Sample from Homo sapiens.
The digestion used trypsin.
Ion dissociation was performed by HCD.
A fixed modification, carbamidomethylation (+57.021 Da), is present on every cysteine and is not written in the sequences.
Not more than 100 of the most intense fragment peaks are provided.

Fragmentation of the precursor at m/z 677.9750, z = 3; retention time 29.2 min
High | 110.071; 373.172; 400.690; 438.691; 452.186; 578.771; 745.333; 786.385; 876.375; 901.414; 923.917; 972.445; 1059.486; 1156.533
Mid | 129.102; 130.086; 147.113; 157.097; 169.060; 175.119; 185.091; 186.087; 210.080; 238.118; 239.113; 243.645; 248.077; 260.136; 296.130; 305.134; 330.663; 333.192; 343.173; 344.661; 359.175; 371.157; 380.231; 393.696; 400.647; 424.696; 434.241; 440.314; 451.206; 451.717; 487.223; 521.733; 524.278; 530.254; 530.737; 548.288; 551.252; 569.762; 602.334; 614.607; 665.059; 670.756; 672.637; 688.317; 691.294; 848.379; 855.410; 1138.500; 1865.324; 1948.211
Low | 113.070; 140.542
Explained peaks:
147.113	y(1) +K
333.192	y(2) +W
434.241	y(3) +T
548.288	y(4) +N
343.173	y(5)^2+ +H
786.385	y(6) +T
393.696	y(6)^2+
901.414	y(7) +N[Deamidated]
451.206	y(7)^2+
972.445	y(8) +A
1059.486	y(9) +S
530.254	y(9)^2+
1156.533	y(10) +P
578.771	y(10)^2+
923.917	y(16)^2+
186.087	b(2) +GQ
452.186	b(4) +HE
551.252	b(5) +V
688.317	b(6) +H
344.661	b(6)^2+
745.333	b(7) +G
373.172	b(7)^2+
876.375	b(8) +M
438.691	b(8)^2+
487.223	b(9)^2+ +P
530.737	b(10)^2+ +S
129.102	y(1)-H2O
130.086	y(1)-NH3
569.762	y(10)-H2O^2+
169.060	b(2)-NH3
305.134	b(3)-H2O
521.733	b(10)-H2O^2+
848.379	a(8)
157.097	int(PS-CO)
185.091	int(PS)
239.113	int(TH)
371.157	int(PSAN[Deamidated])
110.071	imm(H)
Best candidate: GQHEVHGMPSAN[Deamidated]THNTWK
Confidence: 99%
Modifications: deamidation on N12
Calculated monoisotopic mass: 2030.9017 Da
Error: +0.7 ppm
Measured neutral mass: 2030.903 Da
Stretches of unproven order: G1-Q2, H3-E4